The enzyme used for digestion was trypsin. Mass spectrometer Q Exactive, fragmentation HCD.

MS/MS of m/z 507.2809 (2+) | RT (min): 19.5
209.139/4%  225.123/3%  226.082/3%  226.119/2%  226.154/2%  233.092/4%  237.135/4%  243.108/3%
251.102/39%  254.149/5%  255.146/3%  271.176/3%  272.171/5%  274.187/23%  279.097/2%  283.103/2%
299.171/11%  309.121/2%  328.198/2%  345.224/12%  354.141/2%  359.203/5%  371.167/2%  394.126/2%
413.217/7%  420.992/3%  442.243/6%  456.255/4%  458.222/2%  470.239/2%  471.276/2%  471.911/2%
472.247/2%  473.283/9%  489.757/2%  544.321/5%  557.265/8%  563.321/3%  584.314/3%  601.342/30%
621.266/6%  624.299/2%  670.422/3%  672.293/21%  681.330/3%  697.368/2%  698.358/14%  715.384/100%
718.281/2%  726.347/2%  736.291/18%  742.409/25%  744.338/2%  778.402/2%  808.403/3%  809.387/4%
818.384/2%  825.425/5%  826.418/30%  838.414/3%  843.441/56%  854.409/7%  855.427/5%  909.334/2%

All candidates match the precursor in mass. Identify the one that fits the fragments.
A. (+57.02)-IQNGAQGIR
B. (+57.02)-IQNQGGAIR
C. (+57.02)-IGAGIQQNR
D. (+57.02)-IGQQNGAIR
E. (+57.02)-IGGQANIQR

Best fit: A
Matched b and y ions: 10 for A, 7 for B, 3 for C, 2 for D and 3 for E.

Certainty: probable
What each peak is:
ion	m/z
y3	345.224
y4	473.283
y5	544.321
y6	601.342
y7	715.384
y8	843.441
b2	299.171
b3	413.217
b4	470.239
b7	726.347
y3-NH3	328.198
y4-NH3	456.255
y6-NH3	584.314
y7-NH3	698.358
y8-NH3	826.418
a2	271.176
a4	442.243
internal QN	243.108
internal QNGA	371.167